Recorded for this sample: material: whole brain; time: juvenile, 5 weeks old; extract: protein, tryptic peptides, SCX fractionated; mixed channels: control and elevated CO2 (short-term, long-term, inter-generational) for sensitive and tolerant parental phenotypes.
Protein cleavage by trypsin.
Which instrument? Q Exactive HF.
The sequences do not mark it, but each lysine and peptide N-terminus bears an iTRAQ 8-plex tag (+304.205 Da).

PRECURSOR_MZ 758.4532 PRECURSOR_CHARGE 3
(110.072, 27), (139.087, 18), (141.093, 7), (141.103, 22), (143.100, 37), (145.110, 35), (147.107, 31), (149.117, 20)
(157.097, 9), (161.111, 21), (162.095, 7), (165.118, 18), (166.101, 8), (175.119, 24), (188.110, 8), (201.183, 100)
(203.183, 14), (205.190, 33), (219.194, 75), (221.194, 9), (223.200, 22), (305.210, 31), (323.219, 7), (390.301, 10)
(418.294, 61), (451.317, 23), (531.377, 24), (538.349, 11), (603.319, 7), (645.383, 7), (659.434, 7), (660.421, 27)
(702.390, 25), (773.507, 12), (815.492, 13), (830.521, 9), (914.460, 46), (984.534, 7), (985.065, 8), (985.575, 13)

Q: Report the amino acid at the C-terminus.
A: It is arginine (R).

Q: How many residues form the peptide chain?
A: 15 residues long.

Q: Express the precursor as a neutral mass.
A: Take the m/z, subtract 1.00728, multiply what remains by 3, and you get 2272.338 Da.

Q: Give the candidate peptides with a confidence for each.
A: LLELGPKPDVAQQTR
Est. probability: 99%

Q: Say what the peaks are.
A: y1 175.119 | tag ion 305.210 | a1 390.301 | b1 418.294 | b2 531.377 | y5 603.319 | internal KPD 645.383 | b3 660.421 | y6 702.390 | b4 773.507 | b5 830.521 | y8 914.460

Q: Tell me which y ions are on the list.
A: y1, y5, y6 and y8.